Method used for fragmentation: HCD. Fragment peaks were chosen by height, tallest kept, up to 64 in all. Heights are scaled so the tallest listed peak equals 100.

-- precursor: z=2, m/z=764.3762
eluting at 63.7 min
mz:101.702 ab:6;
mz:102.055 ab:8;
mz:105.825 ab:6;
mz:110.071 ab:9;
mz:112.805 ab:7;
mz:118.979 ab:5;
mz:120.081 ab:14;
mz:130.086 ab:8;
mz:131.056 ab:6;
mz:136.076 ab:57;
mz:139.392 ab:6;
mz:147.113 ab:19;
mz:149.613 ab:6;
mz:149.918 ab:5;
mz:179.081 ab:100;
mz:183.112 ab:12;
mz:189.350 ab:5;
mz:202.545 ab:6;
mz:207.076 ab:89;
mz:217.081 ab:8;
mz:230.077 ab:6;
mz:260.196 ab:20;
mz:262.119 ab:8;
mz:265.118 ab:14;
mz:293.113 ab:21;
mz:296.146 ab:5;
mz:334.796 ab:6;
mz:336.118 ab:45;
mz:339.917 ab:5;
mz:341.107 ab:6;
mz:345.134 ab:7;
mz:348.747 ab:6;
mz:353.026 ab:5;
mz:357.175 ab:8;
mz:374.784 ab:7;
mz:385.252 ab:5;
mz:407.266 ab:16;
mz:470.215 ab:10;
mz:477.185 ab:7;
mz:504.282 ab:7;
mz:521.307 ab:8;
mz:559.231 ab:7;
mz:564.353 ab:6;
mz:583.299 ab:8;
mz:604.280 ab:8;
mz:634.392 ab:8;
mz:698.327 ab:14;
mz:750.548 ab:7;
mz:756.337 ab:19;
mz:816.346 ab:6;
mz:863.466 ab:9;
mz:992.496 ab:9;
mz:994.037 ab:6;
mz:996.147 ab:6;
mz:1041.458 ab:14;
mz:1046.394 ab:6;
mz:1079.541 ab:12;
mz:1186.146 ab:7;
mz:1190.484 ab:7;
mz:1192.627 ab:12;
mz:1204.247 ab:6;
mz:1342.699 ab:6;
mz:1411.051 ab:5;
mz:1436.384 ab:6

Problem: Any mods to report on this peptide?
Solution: Yes, it carries carbamylation on the N-terminus.

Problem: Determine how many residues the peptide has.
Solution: The peptide is 12 residues long.

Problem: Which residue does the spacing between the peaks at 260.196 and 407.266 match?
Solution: A difference of 147.070 is observed; it matches phenylalanine (F), residue mass 147.068.

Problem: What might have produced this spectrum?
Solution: (carb)-YELSENDLNFIK, probability 99%

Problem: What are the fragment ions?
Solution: 147.113 -> y1, 260.196 -> y2, 407.266 -> y3, 521.307 -> y4, 634.392 -> y5, 863.466 -> y7, 992.496 -> y8, 1079.541 -> y9, 1192.627 -> y10, 207.076 -> b1, 336.118 -> b2, 130.086 -> y1-NH3, 504.282 -> y4-NH3, 179.081 -> a1, 217.081 -> int(SE), 230.077 -> int(ND), 262.119 -> int(NF), 102.055 -> immonium E, 120.081 -> immonium F, 136.076 -> immonium Y